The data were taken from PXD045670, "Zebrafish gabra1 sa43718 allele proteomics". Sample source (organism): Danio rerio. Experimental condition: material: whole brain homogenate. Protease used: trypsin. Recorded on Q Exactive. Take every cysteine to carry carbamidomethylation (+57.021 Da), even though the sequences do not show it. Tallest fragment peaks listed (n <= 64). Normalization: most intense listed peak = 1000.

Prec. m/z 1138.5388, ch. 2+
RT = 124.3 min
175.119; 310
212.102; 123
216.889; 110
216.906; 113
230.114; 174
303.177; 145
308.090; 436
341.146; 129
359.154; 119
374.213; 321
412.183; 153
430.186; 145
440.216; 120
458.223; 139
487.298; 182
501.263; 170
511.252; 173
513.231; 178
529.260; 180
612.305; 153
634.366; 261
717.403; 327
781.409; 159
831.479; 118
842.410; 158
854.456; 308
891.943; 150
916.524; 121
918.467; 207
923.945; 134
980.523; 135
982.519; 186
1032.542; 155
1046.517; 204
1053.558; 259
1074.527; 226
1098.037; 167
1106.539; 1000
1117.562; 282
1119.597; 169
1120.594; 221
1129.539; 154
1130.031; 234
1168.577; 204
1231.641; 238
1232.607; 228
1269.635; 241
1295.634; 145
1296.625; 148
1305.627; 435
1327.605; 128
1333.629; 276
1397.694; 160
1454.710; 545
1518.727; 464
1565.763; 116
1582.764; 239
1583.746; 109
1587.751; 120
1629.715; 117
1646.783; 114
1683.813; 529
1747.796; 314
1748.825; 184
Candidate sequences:
1. ATGAEVTQGQTDAQHM[Oxidation]FLAQR, 0.98
Chemical formula: C94H150N30O34S
Precursor mass error: -0.9 ppm
Cleavages seen: 15 of 20
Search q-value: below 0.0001
From protein: Spectrin beta chain (sptbn2, A0AB32TRJ9)
Position in protein: 1126-1146
Interpreted peaks:
175.119; 310 <y1>
212.102; 123 <b3-H2O>
216.889; 110 <unknown>
216.906; 113 <unknown>
230.114; 174 <b3>
303.177; 145 <y2>
308.090; 436 <unknown>
341.146; 129 <unknown>
359.154; 119 <internal TGAE>
374.213; 321 <y3>
412.183; 153 <b5-H2O>
430.186; 145 <b5>
440.216; 120 <unknown>
458.223; 139 <internal EVTQ>
487.298; 182 <y4>
501.263; 170 <a6>
511.252; 173 <b6-H2O>
513.231; 178 <unknown>
529.260; 180 <b6>
612.305; 153 <b7-H2O>
634.366; 261 <y5>
717.403; 327 <y6-CH4SO>
781.409; 159 <y6>
831.479; 118 <unknown>
842.410; 158 <unknown>
854.456; 308 <y7-CH4SO>
891.943; 150 <y16-CH4SO++>
916.524; 121 <unknown>
918.467; 207 <y7>
923.945; 134 <y16++>
980.523; 135 <unknown>
982.519; 186 <y8-CH4SO>
1032.542; 155 <unknown>
1046.517; 204 <y8>
1053.558; 259 <y9-CH4SO>
1074.527; 226 <unknown>
1098.037; 167 <unknown>
1106.539; 1000 <p-CH4SO++>
1117.562; 282 <y9>
1119.597; 169 <unknown>
1120.594; 221 <unknown>
1129.539; 154 <p-H2O++>
1130.031; 234 <p-NH3++>
1168.577; 204 <y10-CH4SO>
1231.641; 238 <unknown>
1232.607; 228 <unknown>
1269.635; 241 <y11-CH4SO>
1295.634; 145 <unknown>
1296.625; 148 <unknown>
1305.627; 435 <unknown>
1327.605; 128 <unknown>
1333.629; 276 <y11>
1397.694; 160 <y12-CH4SO>
1454.710; 545 <y13-CH4SO>
1518.727; 464 <y13>
1565.763; 116 <unknown>
1582.764; 239 <y14-CH4SO>
1583.746; 109 <unknown>
1587.751; 120 <unknown>
1629.715; 117 <unknown>
1646.783; 114 <y14>
1683.813; 529 <y15-CH4SO>
1747.796; 314 <y15>
1748.825; 184 <unknown>